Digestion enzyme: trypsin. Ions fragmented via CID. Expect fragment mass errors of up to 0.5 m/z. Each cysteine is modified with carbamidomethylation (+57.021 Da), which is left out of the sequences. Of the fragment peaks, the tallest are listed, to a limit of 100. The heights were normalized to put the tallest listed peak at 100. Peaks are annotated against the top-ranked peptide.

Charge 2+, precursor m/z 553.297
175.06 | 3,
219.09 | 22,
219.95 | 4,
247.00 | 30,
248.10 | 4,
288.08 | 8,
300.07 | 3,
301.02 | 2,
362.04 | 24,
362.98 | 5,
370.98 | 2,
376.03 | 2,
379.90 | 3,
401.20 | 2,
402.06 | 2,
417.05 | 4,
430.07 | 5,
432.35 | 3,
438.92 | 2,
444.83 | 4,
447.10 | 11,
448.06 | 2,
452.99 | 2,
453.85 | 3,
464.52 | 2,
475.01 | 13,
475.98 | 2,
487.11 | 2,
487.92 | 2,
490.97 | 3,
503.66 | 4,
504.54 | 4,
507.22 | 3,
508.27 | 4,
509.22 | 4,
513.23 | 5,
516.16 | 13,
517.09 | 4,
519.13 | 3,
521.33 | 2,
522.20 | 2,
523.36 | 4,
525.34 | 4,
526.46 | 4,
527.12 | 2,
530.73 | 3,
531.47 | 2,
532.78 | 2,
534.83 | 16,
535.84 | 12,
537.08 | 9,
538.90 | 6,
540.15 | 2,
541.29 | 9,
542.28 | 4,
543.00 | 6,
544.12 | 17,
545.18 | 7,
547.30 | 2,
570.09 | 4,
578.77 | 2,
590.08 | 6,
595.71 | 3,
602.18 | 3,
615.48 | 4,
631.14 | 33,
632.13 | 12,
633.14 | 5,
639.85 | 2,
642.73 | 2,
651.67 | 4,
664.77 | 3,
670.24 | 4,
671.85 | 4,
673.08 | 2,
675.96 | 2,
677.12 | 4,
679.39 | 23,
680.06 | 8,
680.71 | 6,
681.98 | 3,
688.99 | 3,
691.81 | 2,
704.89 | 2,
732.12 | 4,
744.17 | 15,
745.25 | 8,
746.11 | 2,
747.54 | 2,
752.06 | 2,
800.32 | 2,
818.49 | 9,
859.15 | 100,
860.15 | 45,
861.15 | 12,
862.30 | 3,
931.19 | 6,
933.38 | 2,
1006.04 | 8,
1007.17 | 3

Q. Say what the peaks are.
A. 175.06 is y1 +R; 288.08 is y2 +L; 401.20 is y3 +L; 516.16 is y4 +D; 631.14 is y5 +D; 744.17 is y6 +L; 859.15 is y7 +D; 247.00 is b2 +VF; 362.04 is b3 +D; 475.01 is b4 +L; 590.08 is b5 +D; 931.19 is b8 +DLL; 800.32 is b7-H2O; 219.09 is a2; 447.10 is a4; 544.12 is prec-H2O(2+); 362.98 is b3 M+1; 475.98 is b4 M+1; 517.09 is y4 M+1; 632.13 is y5 M+1; 745.25 is y6 M+1; 860.15 is y7 M+1

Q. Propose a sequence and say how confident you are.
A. VFDLDDLLR
Confidence: 99%
Could also be: none close

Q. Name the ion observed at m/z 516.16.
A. m/z 516.16, ion y4, the last 4 residues (DLLR), charge 1+.

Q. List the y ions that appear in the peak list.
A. y1, y2, y3, y4, y5, y6 and y7.

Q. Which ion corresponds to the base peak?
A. Identity of m/z 859.15: y7 - the last 7 residues (DLDDLLR), charge 1+.